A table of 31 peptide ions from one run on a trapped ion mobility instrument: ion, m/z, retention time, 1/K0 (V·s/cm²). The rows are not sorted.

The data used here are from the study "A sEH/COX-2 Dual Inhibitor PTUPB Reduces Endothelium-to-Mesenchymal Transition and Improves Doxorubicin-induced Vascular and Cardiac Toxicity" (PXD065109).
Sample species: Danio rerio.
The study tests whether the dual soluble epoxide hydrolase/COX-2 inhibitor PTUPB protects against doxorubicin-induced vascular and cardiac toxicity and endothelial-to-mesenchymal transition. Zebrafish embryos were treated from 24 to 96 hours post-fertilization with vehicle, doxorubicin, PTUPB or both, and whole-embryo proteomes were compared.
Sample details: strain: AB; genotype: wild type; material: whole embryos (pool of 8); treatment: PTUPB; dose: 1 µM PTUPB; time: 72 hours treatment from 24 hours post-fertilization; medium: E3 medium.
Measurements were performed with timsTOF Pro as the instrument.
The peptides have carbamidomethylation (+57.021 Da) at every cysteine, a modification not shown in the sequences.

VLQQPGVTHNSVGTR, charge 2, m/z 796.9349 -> 1/K0 1.002, RT 23.8 min
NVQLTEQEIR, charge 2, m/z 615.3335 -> 1/K0 0.885, RT 29.6 min
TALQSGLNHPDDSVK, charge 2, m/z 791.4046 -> 1/K0 1.025, RT 25.7 min
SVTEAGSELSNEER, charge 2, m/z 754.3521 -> 1/K0 0.953, RT 25.0 min
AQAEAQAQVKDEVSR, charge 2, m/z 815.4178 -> 1/K0 1.017, RT 22.1 min
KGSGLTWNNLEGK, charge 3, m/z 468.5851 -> 1/K0 0.735, RT 33.3 min
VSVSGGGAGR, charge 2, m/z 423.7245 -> 1/K0 0.742, RT 17.6 min
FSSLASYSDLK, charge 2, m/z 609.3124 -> 1/K0 0.903, RT 56.8 min
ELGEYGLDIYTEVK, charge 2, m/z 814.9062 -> 1/K0 1.057, RT 63.3 min
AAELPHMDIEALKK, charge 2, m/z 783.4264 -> 1/K0 1.003, RT 68.2 min
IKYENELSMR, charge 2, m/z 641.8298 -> 1/K0 0.906, RT 64.5 min
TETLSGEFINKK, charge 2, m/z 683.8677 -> 1/K0 0.975, RT 29.8 min
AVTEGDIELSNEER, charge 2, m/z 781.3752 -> 1/K0 0.967, RT 44.1 min
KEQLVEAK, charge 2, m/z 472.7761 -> 1/K0 0.789, RT 18.4 min
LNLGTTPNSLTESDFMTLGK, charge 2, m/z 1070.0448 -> 1/K0 1.179, RT 66.6 min
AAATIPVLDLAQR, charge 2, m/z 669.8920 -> 1/K0 0.933, RT 67.3 min
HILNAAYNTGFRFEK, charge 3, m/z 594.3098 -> 1/K0 0.866, RT 68.5 min
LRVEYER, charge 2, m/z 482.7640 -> 1/K0 0.810, RT 62.8 min
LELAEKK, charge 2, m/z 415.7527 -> 1/K0 0.751, RT 20.4 min
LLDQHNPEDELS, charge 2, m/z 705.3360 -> 1/K0 0.935, RT 50.0 min
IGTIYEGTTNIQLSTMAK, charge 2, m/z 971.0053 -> 1/K0 1.156, RT 58.9 min
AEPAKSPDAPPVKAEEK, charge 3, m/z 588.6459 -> 1/K0 0.816, RT 21.1 min
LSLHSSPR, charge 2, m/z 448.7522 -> 1/K0 0.796, RT 21.2 min
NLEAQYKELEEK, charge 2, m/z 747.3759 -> 1/K0 1.021, RT 62.5 min
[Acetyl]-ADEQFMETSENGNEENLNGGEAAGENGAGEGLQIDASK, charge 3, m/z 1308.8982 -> 1/K0 1.132, RT 43.8 min
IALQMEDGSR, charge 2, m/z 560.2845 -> 1/K0 0.836, RT 29.8 min
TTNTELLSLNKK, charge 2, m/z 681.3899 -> 1/K0 0.960, RT 30.0 min
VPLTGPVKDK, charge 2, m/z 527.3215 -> 1/K0 0.849, RT 23.7 min
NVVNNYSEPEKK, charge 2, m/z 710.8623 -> 1/K0 0.947, RT 21.3 min
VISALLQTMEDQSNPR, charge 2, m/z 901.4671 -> 1/K0 1.094, RT 66.4 min
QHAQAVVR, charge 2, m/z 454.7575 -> 1/K0 0.776, RT 15.1 min